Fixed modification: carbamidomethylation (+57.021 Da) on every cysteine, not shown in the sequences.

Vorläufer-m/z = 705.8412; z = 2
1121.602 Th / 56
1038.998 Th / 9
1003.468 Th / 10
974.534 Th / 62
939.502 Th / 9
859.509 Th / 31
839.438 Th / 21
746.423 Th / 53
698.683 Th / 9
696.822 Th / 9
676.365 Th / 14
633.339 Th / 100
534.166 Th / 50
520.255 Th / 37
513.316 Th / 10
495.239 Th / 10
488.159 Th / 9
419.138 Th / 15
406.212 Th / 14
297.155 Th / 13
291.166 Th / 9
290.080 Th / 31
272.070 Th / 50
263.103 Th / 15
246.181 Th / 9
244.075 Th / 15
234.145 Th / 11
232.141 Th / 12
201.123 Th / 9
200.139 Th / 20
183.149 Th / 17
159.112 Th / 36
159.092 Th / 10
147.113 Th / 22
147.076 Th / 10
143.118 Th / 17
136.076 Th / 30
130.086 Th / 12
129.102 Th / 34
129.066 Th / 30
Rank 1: ECFDLILNCVK
Certainty: 99%
Mods: only the fixed ones | Formula: C61H99N15O19S2 | Theoretical neutral mass: 1409.6683 Da | Share of listed intensity explained: 63% | Bond coverage: 9 of 10 | Observed mass: 1409.668 Da
Fragment ions: 633.339: y5; 974.534: y8; 1121.602: y9; 746.423: y6; 534.166: b4-18; 272.070: b2-18; 520.255: y4; 129.102: y1-18; 859.509: y7; 290.080: b2; 147.113: y1; 419.138: b3-18; 263.103: internal FD; 406.212: y3; 130.086: y1-17; 246.181: y2

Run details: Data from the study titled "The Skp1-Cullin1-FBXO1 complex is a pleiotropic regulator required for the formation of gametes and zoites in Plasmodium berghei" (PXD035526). The biological material was derived from Plasmodium berghei anka. Experimental condition: strain: ANKA; extract: anti-HA co-immunoprecipitation.